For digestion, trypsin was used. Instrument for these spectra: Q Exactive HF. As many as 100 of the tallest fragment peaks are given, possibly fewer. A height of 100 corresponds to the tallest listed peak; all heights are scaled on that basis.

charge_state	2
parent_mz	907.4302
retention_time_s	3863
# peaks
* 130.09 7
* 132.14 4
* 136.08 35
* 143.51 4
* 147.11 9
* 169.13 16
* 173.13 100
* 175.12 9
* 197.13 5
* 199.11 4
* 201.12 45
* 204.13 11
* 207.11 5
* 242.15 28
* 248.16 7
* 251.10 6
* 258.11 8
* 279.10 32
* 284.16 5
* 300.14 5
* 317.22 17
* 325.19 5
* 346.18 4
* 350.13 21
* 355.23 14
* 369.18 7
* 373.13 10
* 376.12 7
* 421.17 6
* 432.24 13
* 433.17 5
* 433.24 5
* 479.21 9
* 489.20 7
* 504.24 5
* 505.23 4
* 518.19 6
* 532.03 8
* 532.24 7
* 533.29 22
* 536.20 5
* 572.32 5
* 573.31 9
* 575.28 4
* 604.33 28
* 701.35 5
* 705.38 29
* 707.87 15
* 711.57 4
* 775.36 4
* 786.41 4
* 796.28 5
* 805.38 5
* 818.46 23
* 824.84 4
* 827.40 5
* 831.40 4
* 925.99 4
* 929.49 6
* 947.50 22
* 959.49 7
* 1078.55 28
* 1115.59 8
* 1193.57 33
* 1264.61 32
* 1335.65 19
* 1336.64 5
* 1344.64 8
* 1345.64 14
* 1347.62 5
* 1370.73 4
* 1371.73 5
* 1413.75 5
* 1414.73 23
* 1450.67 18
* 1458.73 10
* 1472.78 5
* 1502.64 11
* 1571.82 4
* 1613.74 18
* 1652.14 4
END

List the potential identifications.
- TVYDAADMELTATDIGK, 99%

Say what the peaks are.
{"130.09": "y1-NH3", "136.08": "imm Y", "147.11": "y1", "173.13": "a2", "201.12": "b2", "204.13": "y2", "251.10": "internal-YD-CO", "258.11": "internal-DAA", "279.10": "internal-YD", "317.22": "y3", "346.18": "b3-H2O", "350.13": "internal-YDA", "373.13": "internal-DAAD", "376.12": "internal-DME", "421.17": "internal-YDAA", "432.24": "y4", "479.21": "b4", "489.20": "internal-DMEL", "532.24": "b5-H2O", "533.29": "y5", "604.33": "y6", "705.38": "y7", "818.46": "y8", "929.49": "y9-H2O", "947.50": "y9", "1078.55": "y10", "1193.57": "y11", "1264.61": "y12", "1335.65": "y13", "1450.67": "y14", "1613.74": "y15"}

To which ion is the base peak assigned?
Identity of m/z 173.13: a2 - the first 2 residues (TV), charge 1+, minus CO.

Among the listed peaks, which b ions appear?
b2 and b4.